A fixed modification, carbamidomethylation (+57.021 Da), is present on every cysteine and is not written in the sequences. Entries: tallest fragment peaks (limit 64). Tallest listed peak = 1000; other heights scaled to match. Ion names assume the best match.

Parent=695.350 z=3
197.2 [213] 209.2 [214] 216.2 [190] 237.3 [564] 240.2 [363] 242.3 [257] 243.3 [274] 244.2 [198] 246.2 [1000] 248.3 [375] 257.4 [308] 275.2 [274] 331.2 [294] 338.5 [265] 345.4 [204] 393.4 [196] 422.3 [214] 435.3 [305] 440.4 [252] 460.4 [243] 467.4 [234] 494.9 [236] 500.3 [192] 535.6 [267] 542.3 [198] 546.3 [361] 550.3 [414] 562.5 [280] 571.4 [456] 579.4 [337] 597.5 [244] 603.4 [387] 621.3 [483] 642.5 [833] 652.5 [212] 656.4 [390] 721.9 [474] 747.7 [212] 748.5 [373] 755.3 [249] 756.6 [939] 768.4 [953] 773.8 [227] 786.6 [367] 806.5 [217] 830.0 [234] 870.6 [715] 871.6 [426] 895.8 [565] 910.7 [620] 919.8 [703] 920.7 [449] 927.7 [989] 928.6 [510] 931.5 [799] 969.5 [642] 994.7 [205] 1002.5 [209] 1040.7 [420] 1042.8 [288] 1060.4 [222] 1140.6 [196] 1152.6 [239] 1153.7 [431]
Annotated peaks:
246.2  y2 +VK
345.4  y3 +V
642.5  y6 +PSL
756.6  y7 +N
870.6  y8 +N
927.7  y9 +G
1040.7  y10 +L
786.6  b9
579.4  b12++ +EEL
721.9  b15++ +GNN
969.5  b20++
440.4  y4-H2O
768.4  b9-H2O
1140.6  b12-NH3
216.2  a2
871.6  y8 13C
928.6  y9 13C
Proposed peptides:
* SRGGGEGNAEELGNNPSLVVK - confident, 99%
Mods: none | Bonds covered: 9 of 20 | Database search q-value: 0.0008 | Precursor neutral mass: 2083.028 Da | Order not fixed by the main ion series: S1-A9, P16-L18

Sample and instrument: Sampled organism(s): Gallus gallus. Digestion of the proteins employed trypsin. Data were collected on LTQ Orbitrap Velos. The fragment scans are low resolution (about ±0.5 m/z).